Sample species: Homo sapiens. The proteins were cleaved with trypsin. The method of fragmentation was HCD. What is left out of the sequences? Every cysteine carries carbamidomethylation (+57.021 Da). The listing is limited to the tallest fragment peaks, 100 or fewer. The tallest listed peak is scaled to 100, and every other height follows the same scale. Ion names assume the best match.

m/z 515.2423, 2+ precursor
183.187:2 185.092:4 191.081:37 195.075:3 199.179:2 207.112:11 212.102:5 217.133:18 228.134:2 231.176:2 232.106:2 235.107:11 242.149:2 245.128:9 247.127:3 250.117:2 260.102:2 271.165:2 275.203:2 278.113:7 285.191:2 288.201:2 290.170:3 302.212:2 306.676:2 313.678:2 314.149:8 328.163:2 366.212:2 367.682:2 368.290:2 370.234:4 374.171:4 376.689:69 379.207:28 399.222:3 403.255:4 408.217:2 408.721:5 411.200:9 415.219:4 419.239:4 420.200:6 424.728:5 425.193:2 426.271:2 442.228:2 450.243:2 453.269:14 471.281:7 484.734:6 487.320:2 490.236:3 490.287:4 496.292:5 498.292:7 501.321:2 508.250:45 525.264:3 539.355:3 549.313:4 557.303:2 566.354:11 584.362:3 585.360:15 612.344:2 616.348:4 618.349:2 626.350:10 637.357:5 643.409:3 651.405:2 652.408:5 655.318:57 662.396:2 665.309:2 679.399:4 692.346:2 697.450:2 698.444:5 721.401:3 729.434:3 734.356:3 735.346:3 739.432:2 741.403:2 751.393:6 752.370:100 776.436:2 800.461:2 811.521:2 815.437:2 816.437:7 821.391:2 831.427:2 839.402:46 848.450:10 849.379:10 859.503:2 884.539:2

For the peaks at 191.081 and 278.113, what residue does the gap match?
Gap 87.032: serine (S), residue mass 87.032.

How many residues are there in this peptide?
It has 8 residues.

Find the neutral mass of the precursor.
The m/z less the proton mass (1.00728), all multiplied by 2, is 1028.470 Da.

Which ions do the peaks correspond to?
379.21: y3; 508.25: y4; 655.32: y5; 328.16: y5²⁺; 752.37: y6; 376.69: y6²⁺; 839.40: y7; 420.20: y7²⁺; 191.08: b1; 278.11: b2; 490.24: y4-H2O; 734.36: y6-H2O; 735.35: y6-NH3; 367.68: y6-H2O²⁺; 821.39: y7-H2O; 411.20: y7-H2O²⁺; 260.10: b2-H2O; 250.12: a2; 185.09: internal-SP; 217.13: internal-PF-CO; 245.13: internal-PF; 374.17: internal-PFE

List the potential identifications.
[Carbamyl]-FSPFEGFR
How sure: firm, 99%
Close rivals: nothing close